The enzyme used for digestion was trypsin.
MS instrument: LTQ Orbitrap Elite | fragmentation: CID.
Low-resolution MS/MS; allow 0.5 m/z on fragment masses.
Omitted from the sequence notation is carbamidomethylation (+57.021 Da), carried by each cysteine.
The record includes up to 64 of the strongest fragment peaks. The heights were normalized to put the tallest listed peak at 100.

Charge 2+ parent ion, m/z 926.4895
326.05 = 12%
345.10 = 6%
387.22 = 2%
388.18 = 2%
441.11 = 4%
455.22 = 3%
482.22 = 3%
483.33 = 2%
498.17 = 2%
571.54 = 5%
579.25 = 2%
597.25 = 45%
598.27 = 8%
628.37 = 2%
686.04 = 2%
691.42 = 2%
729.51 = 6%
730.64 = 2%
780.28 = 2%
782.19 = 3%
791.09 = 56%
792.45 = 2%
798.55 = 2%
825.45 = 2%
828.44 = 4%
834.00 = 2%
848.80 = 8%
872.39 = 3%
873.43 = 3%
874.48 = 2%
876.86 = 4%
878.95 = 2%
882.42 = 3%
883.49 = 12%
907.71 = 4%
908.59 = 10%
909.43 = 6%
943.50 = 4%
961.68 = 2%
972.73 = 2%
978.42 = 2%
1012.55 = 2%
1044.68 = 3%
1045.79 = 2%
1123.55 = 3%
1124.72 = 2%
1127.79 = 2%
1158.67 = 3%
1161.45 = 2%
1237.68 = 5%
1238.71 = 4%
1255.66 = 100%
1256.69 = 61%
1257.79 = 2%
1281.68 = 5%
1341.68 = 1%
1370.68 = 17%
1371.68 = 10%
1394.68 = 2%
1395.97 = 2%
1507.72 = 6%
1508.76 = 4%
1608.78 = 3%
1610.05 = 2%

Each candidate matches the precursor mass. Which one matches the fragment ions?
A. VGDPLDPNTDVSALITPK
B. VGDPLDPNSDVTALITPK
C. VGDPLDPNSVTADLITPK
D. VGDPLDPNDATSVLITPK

Choice A (VGDPLDPNTDVSALITPK). Ion matches (b and y): 22 for A, 17 for B, 17 for C and 17 for D.

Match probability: 0.99
Identified fragments:
y3 345.10
y7 729.51
y8 828.44
y9 943.50
y10 1044.68
y11 1158.67
y12 1255.66
y13 1370.68
y15²⁺ 791.09
y17²⁺ 876.86
b5 482.22
b6 597.25
b9 909.43
b11 1123.55
b13 1281.68
b14 1394.68
b15 1507.72
b16 1608.78
y12-H2O 1237.68
b6-H2O 579.25
b5 M+1 483.33
b6 M+1 598.27
y7 M+1 730.64
y10 M+1 1045.79
b11 M+1 1124.72
y12 M+1 1256.69
y13 M+1 1371.68
b15 M+1 1508.76